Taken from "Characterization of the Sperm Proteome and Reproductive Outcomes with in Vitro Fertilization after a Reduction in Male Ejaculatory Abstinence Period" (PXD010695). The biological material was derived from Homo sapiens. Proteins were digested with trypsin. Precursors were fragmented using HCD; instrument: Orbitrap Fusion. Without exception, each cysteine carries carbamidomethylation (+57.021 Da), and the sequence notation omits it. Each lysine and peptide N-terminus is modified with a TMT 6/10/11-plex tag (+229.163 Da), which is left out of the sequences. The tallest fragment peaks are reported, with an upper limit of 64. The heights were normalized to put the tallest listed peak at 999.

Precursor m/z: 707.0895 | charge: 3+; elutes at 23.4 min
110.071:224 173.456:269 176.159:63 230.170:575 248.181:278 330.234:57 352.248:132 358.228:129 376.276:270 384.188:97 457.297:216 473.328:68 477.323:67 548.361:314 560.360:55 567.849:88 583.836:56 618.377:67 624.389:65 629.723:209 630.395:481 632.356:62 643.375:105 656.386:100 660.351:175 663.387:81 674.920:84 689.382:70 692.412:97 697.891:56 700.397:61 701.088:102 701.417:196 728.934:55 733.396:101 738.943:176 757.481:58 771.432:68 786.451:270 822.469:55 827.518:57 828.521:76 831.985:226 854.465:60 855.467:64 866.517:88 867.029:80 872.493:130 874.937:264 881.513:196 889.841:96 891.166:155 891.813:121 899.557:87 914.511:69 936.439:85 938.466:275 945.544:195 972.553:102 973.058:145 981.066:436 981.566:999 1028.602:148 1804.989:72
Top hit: GAVWGATLNKDATK - confident
Monoisotopic mass: 2118.2406 Da
Precursor mass error: +2.9 ppm
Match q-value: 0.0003
Interpreted peaks: 376.28 (y(1) +K), 477.32 (y(2) +T), 548.36 (y(3) +A), 663.39 (y(4) +D), 567.85 (y(6)^2 +NK), 624.39 (y(7)^2 +L), 674.92 (y(8)^2 +T), 738.94 (y(10)^2 +GA), 831.99 (y(11)^2 +W), 881.51 (y(12)^2 +V), 358.23 (b(2) +GA), 457.30 (b(3) +V), 643.38 (b(4) +W), 700.40 (b(5) +G), 771.43 (b(6) +A), 728.93 (b(10)^2), 786.45 (b(11)^2 +D), 854.47 (b(7)-18), 330.23 (a(2)), 701.09 (p-18^3), 701.42 (p-17^3), 230.17 (tag ion), 855.47 (b(7)-18 13C)